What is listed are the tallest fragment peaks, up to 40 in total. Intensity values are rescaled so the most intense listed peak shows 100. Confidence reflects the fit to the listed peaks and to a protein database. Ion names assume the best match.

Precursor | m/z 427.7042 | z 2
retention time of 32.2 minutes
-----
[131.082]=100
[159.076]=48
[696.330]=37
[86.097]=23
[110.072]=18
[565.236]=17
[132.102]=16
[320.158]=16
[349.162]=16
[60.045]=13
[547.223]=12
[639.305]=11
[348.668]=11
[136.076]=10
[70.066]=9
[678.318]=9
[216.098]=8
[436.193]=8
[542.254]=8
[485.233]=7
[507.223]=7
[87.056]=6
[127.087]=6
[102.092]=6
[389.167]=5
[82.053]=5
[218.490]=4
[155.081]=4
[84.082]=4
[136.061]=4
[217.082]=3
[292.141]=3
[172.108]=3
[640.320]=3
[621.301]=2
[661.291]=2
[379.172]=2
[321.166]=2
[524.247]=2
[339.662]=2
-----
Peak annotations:
a1 60.045
imm P 70.066
imm L/I 86.097
imm H 110.072
internal GP-28 127.087
a2 131.082
y1 132.102
internal GP 155.081
b2 159.076
b3 216.098
internal SE 217.082
internal PGH 292.141
y6^2+ 320.158
y7-18^2+ 339.662
y7^2+ 348.668
internal GPGH 349.162
internal PGHS 379.172
y4 485.233
b6 507.223
y5-18 524.247
y5 542.254
y6-18 621.301
y6 639.305
y7-18 678.318
y7 696.330
Interpretation: SAGPGHSEL
How sure: very strong
Not ruled out: none
Modifications: none
Formula: C35H55N11O14
Theoretical neutral mass: 853.3930 Da
Mass error: +1.0 ppm
Backbone bonds with an ion: 6 of 8
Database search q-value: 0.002
Organism: Homo sapiens
Measured neutral mass: 853.394 Da
Residues whose order the peaks leave open: S1-A2, S7-E8

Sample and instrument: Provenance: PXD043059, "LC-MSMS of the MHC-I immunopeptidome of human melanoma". Sample: Homo sapiens. Recorded for this sample: extract: MHC class I immunoprecipitated peptides. Keep in mind that nobody digested this sample with a protease before measuring it. Acquisition was done on orbitrap.